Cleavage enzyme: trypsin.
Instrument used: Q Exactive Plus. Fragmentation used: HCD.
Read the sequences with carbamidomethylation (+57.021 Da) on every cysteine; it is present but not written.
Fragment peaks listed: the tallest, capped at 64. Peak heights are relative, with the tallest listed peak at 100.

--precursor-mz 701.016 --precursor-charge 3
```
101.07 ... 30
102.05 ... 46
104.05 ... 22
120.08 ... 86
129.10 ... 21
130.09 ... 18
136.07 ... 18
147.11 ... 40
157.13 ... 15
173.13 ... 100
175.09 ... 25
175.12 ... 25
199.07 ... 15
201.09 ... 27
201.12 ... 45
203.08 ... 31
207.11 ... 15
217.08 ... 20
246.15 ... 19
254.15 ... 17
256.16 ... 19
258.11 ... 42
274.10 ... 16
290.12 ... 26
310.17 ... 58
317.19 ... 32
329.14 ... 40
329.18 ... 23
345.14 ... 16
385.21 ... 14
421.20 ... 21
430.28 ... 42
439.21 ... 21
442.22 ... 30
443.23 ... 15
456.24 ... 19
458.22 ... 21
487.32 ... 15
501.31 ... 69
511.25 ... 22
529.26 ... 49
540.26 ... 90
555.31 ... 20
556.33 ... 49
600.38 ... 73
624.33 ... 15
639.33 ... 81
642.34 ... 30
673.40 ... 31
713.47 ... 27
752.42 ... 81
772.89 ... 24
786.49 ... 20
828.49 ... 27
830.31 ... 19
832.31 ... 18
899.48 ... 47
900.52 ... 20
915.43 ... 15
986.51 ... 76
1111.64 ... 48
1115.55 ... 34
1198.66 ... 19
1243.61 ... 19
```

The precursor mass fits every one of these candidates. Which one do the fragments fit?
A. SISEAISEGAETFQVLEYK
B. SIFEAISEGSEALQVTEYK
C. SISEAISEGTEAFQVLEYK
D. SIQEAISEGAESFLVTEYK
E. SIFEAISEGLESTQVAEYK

Answer: D (SIQEAISEGAESFLVTEYK). Tally of matched b and y ions: 4 for A, 6 for B, 4 for C, 16 for D and 4 for E.

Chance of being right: 0.99
Ion assignments: 173.13 [a2], 540.26 [y4], 120.08 [imm. F], 639.33 [y5], 752.42 [y6], 986.51 [y8], 310.17 [y2], 529.26 [b5], 899.48 [y7], 102.05 [imm. E], 201.12 [b2], 258.11 [QE internal], 329.14 [QEA internal], 147.11 [y1], 1115.55 [y9], 442.22 [IQEA internal], 642.34 [b6], 101.07 [imm. Q], 201.09 [EA internal], 329.18 [b3], 511.25 [b5-18], 129.10 [y1-18], 439.21 [y3], 421.20 [y3-18], 458.22 [b4], 217.08 [SE internal], 1243.61 [y11], 136.07 [imm. Y], 130.09 [y1-17], 274.10 [SEG internal], 345.14 [SEGA internal], 624.33 [b6-18], 199.07 [SE-18 internal], 915.43 [b9]
Likely co-fragmented peptide: MASPDLLWQLVK (2+, m/z 700.88): 203.08 [b2], 290.12 [b3], 487.32 [y4], 673.40 [y5], 1111.64 [y9]